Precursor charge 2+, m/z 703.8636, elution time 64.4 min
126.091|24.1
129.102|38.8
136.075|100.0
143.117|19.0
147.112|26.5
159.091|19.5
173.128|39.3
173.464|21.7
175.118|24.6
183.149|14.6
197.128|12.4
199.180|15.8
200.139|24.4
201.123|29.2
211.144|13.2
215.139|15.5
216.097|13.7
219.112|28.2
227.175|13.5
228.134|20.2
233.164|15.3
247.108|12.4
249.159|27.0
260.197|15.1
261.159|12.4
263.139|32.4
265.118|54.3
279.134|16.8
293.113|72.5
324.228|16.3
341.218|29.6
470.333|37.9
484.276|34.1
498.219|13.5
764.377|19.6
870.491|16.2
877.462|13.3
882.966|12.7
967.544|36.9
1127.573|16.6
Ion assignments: {"y1": 147.11, "y2": 260.20, "y4": 470.33, "y8": 870.49, "y9": 967.54, "y9^2": 484.28, "b2": 293.11, "y1-18": 129.10, "a2": 265.12, "int IP-28": 183.15, "int II-28": 199.18, "int IP": 211.14, "int II": 227.18, "int IPI": 324.23, "int PGDDI": 498.22, "immonium Y": 136.08}
Sequence: YEFPGDDIPIIK
Match confidence: 0.99
Runners-up: -
Elemental formula: C67H99N13O20
Calculated mass: 1405.7129 Da
Precursor mass error: -0.2 ppm
Bonds covered: 6 of 11
Cleavage: one end was not made by the enzyme
Order not shown by the fragments: Y1-E2, G5-I8, P9-I10

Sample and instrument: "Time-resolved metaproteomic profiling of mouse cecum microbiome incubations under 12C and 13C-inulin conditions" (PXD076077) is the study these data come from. Proteins were cut into peptides with trypsin. Instrument used: Orbitrap Fusion. Fragmentation used: HCD.